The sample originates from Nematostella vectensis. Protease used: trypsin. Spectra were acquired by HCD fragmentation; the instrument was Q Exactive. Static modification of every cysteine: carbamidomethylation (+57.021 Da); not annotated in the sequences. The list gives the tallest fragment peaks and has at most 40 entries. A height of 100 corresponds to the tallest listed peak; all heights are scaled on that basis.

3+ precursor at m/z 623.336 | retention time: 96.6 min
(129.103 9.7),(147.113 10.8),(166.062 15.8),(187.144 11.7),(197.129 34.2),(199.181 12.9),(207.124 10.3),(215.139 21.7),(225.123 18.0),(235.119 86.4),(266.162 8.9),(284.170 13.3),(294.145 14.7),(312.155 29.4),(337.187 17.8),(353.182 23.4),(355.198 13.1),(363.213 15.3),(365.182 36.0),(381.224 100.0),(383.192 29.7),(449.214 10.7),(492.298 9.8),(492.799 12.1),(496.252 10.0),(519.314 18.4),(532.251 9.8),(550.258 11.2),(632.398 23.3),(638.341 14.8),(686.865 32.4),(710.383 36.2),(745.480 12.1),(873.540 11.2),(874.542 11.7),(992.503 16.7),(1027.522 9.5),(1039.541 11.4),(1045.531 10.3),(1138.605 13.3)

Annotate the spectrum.
129.103 -> y1-H2O, 147.113 -> y1, 187.144 -> int(TI-CO), 197.129 -> a2, 207.124 -> int(PH-CO), 215.139 -> int(TI), 225.123 -> b2, 235.119 -> int(PH), 266.162 -> y2-H2O, 284.170 -> y2, 294.145 -> b3-H2O, 312.155 -> b3, 355.198 -> a4, 363.213 -> y3-H2O, 365.182 -> b4-H2O, 381.224 -> y3, 383.192 -> b4, 449.214 -> int(PHVD), 496.252 -> y4, 550.258 -> int(PHVDT), 638.341 -> y11++, 710.383 -> y6, 1027.522 -> b10-H2O, 1039.541 -> y9, 1045.531 -> b10, 1138.605 -> y10

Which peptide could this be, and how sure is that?
1. [Gln->pyro-Glu]-QLSAIPHVDTITIDPHK, confident, 99%

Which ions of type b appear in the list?
b2, b3, b4 and b10.

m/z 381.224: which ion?
m/z 381.224 = y3; the last 3 residues (PHK), charge 1+.

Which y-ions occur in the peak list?
y1, y2, y3, y4, y6, y9, y10 and y11.